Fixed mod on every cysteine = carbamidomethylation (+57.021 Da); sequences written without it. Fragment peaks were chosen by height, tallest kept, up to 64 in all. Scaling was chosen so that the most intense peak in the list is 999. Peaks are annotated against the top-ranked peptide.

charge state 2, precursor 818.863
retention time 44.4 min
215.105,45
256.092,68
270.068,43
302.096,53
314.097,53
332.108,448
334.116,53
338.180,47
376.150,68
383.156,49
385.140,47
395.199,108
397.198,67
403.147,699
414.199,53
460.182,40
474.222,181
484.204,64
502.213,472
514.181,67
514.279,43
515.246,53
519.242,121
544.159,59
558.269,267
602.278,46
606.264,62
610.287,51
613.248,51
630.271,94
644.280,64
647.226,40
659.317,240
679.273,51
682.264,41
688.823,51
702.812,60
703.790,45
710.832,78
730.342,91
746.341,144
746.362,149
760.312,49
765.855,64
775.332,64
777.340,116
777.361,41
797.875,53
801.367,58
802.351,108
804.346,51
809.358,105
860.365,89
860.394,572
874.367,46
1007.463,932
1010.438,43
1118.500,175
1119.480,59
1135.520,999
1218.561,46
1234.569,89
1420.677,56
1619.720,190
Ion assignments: 338.180 = y2 +YR; 395.199 = y3 +G; 558.269 = y4 +Y; 659.317 = y5 +T; 746.341 = y6 +S; 860.394 = y7 +N; 1007.463 = y8 +F; 1135.520 = y9 +Q; 1234.569 = y10 +V; 1420.677 = y12 +DA; 710.832 = y12^2+; 332.108 = b3 +TDD; 403.147 = b4 +A; 502.213 = b5 +V; 630.271 = b6 +Q; 777.340 = b7 +F; 1118.500 = y9-NH3; 314.097 = b3-H2O; 385.140 = b4-H2O; 484.204 = b5-H2O; 613.248 = b6-NH3; 760.312 = b7-NH3; 874.367 = b8-NH3; 474.222 = a5; 602.278 = a6; 302.096 = int(DDA); 414.199 = int(DAVQ)
Leading candidate: TDDAVQFNSTYGYR, 99%
Mods: none
Theoretical neutral mass: 1635.7165 Da
Matched intensity: 72%
Backbone bonds with an ion: 11 of 13
Source protein: DUF3078 domain-containing protein (Fjoh_1522, A5FJS1)
Species: Flavobacterium johnsoniae
Residues the ladder does not order: T1-D2, Y13-R14

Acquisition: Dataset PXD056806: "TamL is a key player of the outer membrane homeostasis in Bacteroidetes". Material from Flavobacterium johnsoniae was analysed. Peptides were produced with trypsin as the protease. The measurements were made on timsTOF Pro.